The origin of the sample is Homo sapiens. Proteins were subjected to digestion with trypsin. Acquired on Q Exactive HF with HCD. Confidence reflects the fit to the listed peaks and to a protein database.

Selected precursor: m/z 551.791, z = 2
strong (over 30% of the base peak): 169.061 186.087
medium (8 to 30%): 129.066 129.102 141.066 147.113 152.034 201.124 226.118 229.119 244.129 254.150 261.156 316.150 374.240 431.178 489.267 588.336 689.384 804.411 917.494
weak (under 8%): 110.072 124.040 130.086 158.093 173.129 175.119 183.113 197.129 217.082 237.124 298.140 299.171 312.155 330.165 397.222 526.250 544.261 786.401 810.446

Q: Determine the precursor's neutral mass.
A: With 1.00728 as the proton mass, (m/z − 1.00728) × 2 = 1101.567 Da.

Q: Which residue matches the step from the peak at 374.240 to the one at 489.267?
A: Delta = 115.027; match: aspartate (D) (residue mass 115.027).

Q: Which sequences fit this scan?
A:
  GQLDTVDLNK, high, 99%

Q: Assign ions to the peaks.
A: 129.102 [y1-18], 130.086 [y1-17], 147.113 [y1], 158.093 [a2], 169.061 [b2-17], 173.129 [TV-28 internal], 183.113 [TV-18 internal], 186.087 [b2], 201.124 [TV internal], 217.082 [DT internal], 229.119 [LD internal], 244.129 [y2-17], 261.156 [y2], 298.140 [DTV-18 internal], 299.171 [b3], 312.155 [LDT-18 internal], 316.150 [DTV internal], 330.165 [LDT internal], 374.240 [y3], 431.178 [DTVD internal], 489.267 [y4], 588.336 [y5], 689.384 [y6], 786.401 [y7-18], 804.411 [y7], 917.494 [y8]

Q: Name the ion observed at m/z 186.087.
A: The peak at m/z 186.087 comes from b2, that is, the first 2 residues (GQ), charge 1+.

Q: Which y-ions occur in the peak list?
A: y1, y2, y3, y4, y5, y6, y7 and y8.

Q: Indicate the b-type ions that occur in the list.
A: b2 and b3.

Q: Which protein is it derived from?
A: Laminin subunit gamma-1 (LAMC1, P11047), residues 1525 to 1534.